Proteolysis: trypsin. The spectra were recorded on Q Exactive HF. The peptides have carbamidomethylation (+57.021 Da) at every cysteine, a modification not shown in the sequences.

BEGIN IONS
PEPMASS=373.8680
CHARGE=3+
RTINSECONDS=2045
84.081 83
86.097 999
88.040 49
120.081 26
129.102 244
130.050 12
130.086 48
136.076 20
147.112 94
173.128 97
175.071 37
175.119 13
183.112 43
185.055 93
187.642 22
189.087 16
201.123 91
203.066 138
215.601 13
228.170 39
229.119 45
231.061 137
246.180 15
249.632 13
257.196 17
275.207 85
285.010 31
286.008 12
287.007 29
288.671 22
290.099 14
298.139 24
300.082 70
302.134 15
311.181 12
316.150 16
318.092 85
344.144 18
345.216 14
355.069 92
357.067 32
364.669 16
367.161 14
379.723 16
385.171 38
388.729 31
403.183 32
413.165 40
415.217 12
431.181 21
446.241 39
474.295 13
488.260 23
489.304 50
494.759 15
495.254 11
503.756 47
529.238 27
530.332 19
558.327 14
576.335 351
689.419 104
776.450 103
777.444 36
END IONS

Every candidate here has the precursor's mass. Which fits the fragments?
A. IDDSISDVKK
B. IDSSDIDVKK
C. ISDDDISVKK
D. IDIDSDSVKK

Select A (IDDSISDVKK).

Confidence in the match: 99%
Annotation:
- 86.097: imm L/I
- 576.335: y5
- 129.102: y1-H2O
- 203.066: internal DS
- 231.061: internal DD
- 689.419: y6
- 776.450: y7
- 147.112: y1
- 185.055: internal DS-H2O
- 201.123: a2
- 318.092: internal DDS
- 275.207: y2
- 84.081: imm K-NH3
- 300.082: internal DDS-H2O
- 489.304: y4
- 88.040: imm D
- 130.086: y1-NH3
- 503.756: y9²⁺
- 229.119: b2
- 413.165: b4-H2O
- 228.170: internal VK
- 446.241: y8²⁺
- 175.071: internal DS-CO
- 403.183: a4
- 388.729: y7²⁺
- 187.642: y3²⁺
- 288.671: y5²⁺
- 431.181: b4
- 344.144: b3
- 257.196: y2-H2O
- 316.150: a3
- 379.723: y7-H2O²⁺
- 302.134: internal SDV
- 345.216: y6²⁺
- 558.327: y5-H2O
- 415.217: internal ISDV